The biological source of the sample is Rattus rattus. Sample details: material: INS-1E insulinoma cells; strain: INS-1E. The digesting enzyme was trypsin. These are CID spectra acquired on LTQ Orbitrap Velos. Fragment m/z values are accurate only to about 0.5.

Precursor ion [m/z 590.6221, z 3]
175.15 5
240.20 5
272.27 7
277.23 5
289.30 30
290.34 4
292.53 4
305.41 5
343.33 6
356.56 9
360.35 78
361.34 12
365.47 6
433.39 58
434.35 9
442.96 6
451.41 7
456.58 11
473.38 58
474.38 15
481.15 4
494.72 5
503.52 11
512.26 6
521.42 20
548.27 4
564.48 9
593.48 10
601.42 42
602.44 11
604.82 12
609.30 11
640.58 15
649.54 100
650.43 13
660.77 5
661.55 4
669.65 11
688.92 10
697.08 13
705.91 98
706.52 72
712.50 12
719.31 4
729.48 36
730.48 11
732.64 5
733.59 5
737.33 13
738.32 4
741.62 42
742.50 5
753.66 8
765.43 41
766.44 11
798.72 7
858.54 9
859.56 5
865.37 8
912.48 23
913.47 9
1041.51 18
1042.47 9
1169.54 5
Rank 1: [iTRAQ8plex]-QC[Carbamidomethyl]GDFEQQLANR
Certainty: very strong
Other possibilities: none in contention
Molecular formula: C66[13C]7H116N23[15N]O25S | Theoretical neutral mass: 1768.8469 Da | Backbone bonds with an ion: 10 of 11 | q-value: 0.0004 | From protein: Conserved oligomeric Golgi complex subunit 7 (Cog7, Q3T1G7) | Location: 481-492 | Precursor neutral mass: 1768.844 Da | Order taken from the database: G3-D4
Labelled peaks:
175.15 y1
272.27 y2-NH3
289.30 y2
343.33 y3-NH3
360.35 y3
361.34 y3 iso1
365.47 y6^2
433.39 b1
434.35 b1 iso1
473.38 y4
474.38 y4 iso1
503.52 y8^2
521.42 b6^2
593.48 b2
601.42 y5
602.44 y5 iso1
640.58 b8-H2O^2
649.54 b8^2
669.65 y11^2
697.08 b9-H2O^2
705.91 b9^2
712.50 y6-NH3
729.48 y6
730.48 y6 iso1
732.64 b10-H2O^2
741.62 b10^2
765.43 b4
766.44 b4 iso1
798.72 b11^2
858.54 y7
859.56 y7 iso1
912.48 b5
913.47 b5 iso1
1041.51 b6
1042.47 b6 iso1
1169.54 b7